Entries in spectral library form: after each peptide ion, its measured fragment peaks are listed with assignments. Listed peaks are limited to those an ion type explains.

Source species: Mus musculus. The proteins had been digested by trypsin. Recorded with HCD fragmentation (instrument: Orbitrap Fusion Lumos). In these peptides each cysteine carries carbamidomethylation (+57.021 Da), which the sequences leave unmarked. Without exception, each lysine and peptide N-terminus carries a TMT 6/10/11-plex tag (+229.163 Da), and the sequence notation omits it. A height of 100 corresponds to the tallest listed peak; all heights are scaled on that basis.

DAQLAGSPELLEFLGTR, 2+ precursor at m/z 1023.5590
120.081 11 Imm-F
158.092 6 y1-NH3
175.119 19 y1
227.103 13 internal PE
230.170 34 tag ion
243.134 6 internal EL
316.162 8 y3-NH3
333.188 9 y3
340.187 14 internal PEL
345.197 58 b1
388.239 21 a2
416.234 38 b2
429.246 5 y4-NH3
446.273 7 y4
453.271 6 internal PELL
516.298 26 a3
544.293 100 b3
582.314 6 internal PELLE
593.341 31 y5
629.382 14 a4
657.377 44 b4
722.383 6 y6
728.414 37 b5
785.436 28 b6
835.467 7 y7
844.473 13 a7
854.457 11 b7-H2O
872.467 44 b7
948.551 15 y8
949.554 16 y8 M+1
1098.562 20 b9
1099.566 20 b9 M+1
1174.646 30 y10
1175.649 43 y10 M+1
1211.647 11 b10
1212.651 14 b10 M+1
1261.679 9 y11
1318.700 28 y12
1389.738 31 y13
1502.820 14 y14
1701.914 10 y16
Reliability: very high, 99%

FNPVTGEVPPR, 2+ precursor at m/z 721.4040
175.119 18 y1
230.170 100 tag ion
255.145 13 y2-NH3
280.166 7 internal PVT-H2O
298.176 17 internal PVT
349.244 22 a1
352.198 39 y3-NH3
369.225 32 y3
377.239 28 b1
463.287 15 a2
468.293 35 y4
491.282 43 b2
588.335 8 b3
654.358 10 y6
659.407 8 a4
687.402 15 b4
712.891 9 precursor-NH3(2+)
755.405 16 y7
788.450 11 b5
845.471 15 b6
946.519 17 a7
951.525 63 y9
974.514 70 b7
1045.587 7 a8
1048.542 9 y10-NH3
1065.567 43 y10
1073.582 29 b8
Reliability: very high, 99%

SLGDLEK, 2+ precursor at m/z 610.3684
173.056 5 internal GD
230.170 100 tag ion
286.139 3 internal LGD
289.208 12 a1
317.202 36 b1
376.276 63 y1
402.292 11 a2
430.287 16 b2
487.308 11 b3
505.319 22 y2
601.364 18 precursor-H2O(2+)
602.335 94 b4
618.402 61 y3
715.418 20 b5
733.429 13 y4
790.451 37 y5
816.467 7 a6
844.461 40 b6
903.534 29 y6
Reliability: very high, 99%

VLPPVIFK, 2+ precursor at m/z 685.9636
120.081 9 Imm-F
169.133 6 internal PV-CO
197.128 6 internal PV
211.144 5 internal LP
230.170 66 tag ion
294.181 10 internal PPV
301.244 30 a1
310.213 3 internal PVI
329.239 77 b1
376.276 40 y1
407.265 9 internal LPPV
414.328 12 a2
416.777 4 y5(2+)
442.323 61 b2
465.305 18 y6(2+)
523.344 29 y2
636.428 26 b4
735.497 11 b5
832.549 36 y5
929.602 100 y6
1042.684 17 y7
Reliability: very high, 99%

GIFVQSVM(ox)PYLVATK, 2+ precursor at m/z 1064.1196
120.081 31 Imm-F
230.170 98 tag ion
287.192 29 b1
372.281 34 a2
374.207 8 internal PYL
376.276 62 y1
400.276 68 b2
477.324 52 y2
519.350 26 a3
547.345 100 b3
548.360 60 y3
618.418 12 a4
646.413 76 b4
647.428 29 y4
760.511 14 y5
774.472 77 b5
833.508 25 a6
843.492 19 b6-H2O
861.503 74 b6
923.569 9 y6
932.575 49 a7
942.562 27 b7-H2O
960.571 41 b7
1020.629 68 y7
1032.119 79 precursor-CH4SO(2+)
1043.608 64 b8-CH4SO
1103.665 46 y8-CH4SO
1107.604 17 b8
1202.741 9 y9-CH4SO
1289.762 19 y10-CH4SO
1303.725 12 b10-CH4SO
1417.824 14 y11-CH4SO
1515.879 9 b12-CH4SO
Reliability: very high, 99%

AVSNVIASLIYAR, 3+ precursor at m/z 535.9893
136.076 3 Imm-Y
158.092 2 y1-NH3
173.128 2 internal SL-CO
175.119 10 y1
201.123 3 internal SL
229.129 4 y2-NH3
230.170 5 tag ion
235.108 2 internal YA
246.156 3 y2
249.160 3 internal IY-CO
254.150 9 internal IAS-H2O
272.161 3 internal IAS
277.155 2 internal IY
301.207 6 b1
314.207 2 internal SLI
372.281 2 a2
385.244 2 internal IASL
392.193 7 y3-NH3
400.276 12 b2
409.219 12 y3
469.297 5 b3-H2O
487.308 14 b3
522.304 22 y4
573.356 11 a4
583.340 10 b4-H2O
601.351 100 b4
635.388 9 y5
672.424 21 a5
700.419 68 b5
722.419 32 y6
775.446 5 y7-H2O
793.456 60 y7
813.503 5 b6
884.541 2 b7
906.540 15 y8
953.561 6 b8-H2O
Reliability: very high, 99%